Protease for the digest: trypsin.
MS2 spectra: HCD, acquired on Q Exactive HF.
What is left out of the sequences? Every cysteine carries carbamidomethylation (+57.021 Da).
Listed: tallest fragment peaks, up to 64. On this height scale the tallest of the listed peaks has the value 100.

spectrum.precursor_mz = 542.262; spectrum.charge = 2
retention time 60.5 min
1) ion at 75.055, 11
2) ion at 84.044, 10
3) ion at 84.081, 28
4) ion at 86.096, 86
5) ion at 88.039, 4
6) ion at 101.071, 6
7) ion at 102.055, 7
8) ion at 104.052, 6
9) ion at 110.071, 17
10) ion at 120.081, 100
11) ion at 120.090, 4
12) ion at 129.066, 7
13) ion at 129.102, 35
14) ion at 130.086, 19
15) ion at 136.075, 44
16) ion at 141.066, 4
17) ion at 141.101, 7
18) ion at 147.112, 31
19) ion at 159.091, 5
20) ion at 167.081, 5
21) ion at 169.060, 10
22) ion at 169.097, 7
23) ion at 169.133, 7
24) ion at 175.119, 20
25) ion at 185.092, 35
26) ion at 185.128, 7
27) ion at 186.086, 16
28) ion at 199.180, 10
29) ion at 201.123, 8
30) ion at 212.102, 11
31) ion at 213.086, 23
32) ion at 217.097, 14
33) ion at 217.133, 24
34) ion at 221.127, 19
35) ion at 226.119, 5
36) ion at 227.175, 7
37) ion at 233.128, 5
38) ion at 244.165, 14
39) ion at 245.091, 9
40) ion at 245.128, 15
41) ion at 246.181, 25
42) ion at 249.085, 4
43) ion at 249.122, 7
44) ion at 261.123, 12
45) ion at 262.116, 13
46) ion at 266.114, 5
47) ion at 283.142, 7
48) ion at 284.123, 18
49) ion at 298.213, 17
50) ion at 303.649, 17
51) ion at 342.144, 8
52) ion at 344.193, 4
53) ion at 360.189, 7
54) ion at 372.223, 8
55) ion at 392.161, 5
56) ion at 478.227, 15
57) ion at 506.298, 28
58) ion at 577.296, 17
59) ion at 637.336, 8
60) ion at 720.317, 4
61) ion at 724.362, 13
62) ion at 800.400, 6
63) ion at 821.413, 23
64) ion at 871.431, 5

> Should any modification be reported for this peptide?
None to report.

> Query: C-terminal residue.
Lysine, symbol K.

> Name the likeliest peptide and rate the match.
DPAYMPYVK
Chance of being right: 99%

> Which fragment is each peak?
84.081,imm. K-NH3
88.039,a(1)
104.052,imm. M
129.102,y(1)-H2O
130.086,y(1)-NH3
136.075,imm. Y
147.112,y(1)
185.092,a(2)
213.086,b(2)
246.181,y(2)
266.114,b(3)-H2O
284.123,b(3)
360.189,int(PYV)
392.161,int(YMP)
506.298,y(4)
637.336,y(5)
800.400,y(6)
871.431,y(7)

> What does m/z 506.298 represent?
m/z: 506.298 | Ion: y(4) | Description: the last 4 residues (PYVK), charge 1+

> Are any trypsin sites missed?
No missed sites.

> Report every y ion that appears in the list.
y1, y2, y4, y5, y6 and y7.